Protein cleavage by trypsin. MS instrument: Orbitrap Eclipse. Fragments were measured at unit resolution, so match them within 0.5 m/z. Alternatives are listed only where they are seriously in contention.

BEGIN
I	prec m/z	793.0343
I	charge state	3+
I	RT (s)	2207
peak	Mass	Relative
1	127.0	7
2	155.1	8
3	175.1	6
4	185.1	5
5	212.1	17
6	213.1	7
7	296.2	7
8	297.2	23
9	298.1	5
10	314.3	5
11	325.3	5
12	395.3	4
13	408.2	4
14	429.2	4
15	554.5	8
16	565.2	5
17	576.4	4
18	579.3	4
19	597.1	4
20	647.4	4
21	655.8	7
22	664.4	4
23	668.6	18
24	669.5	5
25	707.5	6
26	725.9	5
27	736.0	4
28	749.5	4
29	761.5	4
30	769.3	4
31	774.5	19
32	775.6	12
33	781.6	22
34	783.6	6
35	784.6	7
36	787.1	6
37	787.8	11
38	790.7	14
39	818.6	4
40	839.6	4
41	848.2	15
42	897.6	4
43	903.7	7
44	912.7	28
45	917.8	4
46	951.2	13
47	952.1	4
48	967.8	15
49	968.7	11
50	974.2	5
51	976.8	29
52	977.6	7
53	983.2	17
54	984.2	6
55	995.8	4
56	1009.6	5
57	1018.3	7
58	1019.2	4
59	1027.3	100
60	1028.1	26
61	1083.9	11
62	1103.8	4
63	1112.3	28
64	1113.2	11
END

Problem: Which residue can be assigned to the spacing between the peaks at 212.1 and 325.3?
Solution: For a gap of 113.2, the match is leucine or isoleucine (L/I), with residue mass 113.1.

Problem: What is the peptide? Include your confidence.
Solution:
- GPGLTQEDEDVEERDKEQFR, 99%

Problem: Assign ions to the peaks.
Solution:
  127.0 a2
  155.1 b2
  175.1 y1
  212.1 b3
  297.2 a4
  325.3 b4
  408.2 b5-H2O
  554.5 y8++ or b6
  579.3 y4
  668.6 y10++
  707.5 y5
  725.9 y11++
  774.5 y19+++
  790.7 y12++
  848.2 y13++
  912.7 y14++
  976.8 y15++
  1027.3 y16++
  1083.9 y17++
  1112.3 y18++

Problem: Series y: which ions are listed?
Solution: y1, y4, y5, y10, y11, y12, y13, y14, y15, y16, y17, y18 and y19.

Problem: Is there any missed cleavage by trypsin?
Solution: Yes: after R14 and K16 (2 in all).

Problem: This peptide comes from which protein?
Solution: Sjogren's syndrome/scleroderma autoantigen 1 (Autoantigen p27) protein (TGME49_212260, S8GEK6), residues 195 to 214.